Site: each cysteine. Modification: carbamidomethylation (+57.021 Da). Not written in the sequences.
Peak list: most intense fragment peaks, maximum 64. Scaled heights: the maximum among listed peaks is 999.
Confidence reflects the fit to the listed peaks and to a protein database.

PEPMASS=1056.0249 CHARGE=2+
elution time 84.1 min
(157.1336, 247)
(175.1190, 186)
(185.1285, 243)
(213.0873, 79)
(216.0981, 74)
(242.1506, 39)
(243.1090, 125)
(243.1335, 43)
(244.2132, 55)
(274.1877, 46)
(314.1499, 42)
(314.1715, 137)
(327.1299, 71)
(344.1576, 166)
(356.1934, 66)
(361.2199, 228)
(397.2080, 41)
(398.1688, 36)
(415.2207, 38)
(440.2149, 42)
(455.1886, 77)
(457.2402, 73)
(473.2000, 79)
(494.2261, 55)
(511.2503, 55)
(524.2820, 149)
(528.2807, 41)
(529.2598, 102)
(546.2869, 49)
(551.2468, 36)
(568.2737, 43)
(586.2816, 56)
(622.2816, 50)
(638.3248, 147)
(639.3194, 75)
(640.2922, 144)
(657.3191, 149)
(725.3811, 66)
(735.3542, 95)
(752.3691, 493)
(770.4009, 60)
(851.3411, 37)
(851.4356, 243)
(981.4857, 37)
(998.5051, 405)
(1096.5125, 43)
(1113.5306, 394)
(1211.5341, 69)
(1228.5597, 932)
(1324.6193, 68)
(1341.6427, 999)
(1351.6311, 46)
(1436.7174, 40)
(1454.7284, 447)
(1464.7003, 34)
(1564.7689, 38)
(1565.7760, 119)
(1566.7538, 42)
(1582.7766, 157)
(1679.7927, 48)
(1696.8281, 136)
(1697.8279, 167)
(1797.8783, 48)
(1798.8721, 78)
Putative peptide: ALETNQLLDDFVNNYSVR, 99%
PTMs: none
Formula: C92H143N25O32
Monoisotopic mass: 2110.0331 Da
Precursor error: +1.0 ppm
Intensity explained: 77%
Backbone bonds with an ion: 14 of 17
Species: Entamoeba histolytica
Observed mass: 2110.035 Da
Fragment assignments: y1 at 175.1190, y2 at 274.1877, y3 at 361.2199, y4 at 524.2820, y5 at 638.3248, y6 at 752.3691, y7 at 851.4356, y10 at 1228.5597, y11 at 1341.6427, y12 at 1454.7284, y13 at 1582.7766, y14 at 1696.8281, y15 at 1797.8783, b2 at 185.1285, b3 at 314.1715, b4 at 415.2207, b5 at 529.2598, b6 at 657.3191, b7 at 770.4009, y10-NH3 at 1211.5341, y11-NH3 at 1324.6193, y12-H2O at 1436.7174, y13-H2O at 1564.7689, y14-NH3 at 1679.7927, b4-H2O at 397.2080, b5-H2O at 511.2503, b6-NH3 at 640.2922, b9-NH3 at 981.4857, b10-NH3 at 1096.5125, a2 at 157.1336, internal-TN at 216.0981, internal-QL at 242.1506, internal-NQ at 243.1090, internal-LE at 243.1335, internal-TNQ at 344.1576, internal-NQL at 356.1934, internal-TNQL at 457.2402, internal-ETNQ at 473.2000, y14 13C at 1697.8279, y15 13C at 1798.8721

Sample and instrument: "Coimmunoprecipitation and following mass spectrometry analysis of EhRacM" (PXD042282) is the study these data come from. Material from Entamoeba histolytica HM-1:IMSS was analysed. Sample details: strain: HM-1:IMSS; material: trophozoites; genotype: HA-EhRacM overexpression; treatment: DSP crosslinking; medium: BIS medium; extract: anti-HA co-immunoprecipitation eluate. Enzymatic digestion was performed using trypsin. Instrument | Orbitrap Fusion Lumos.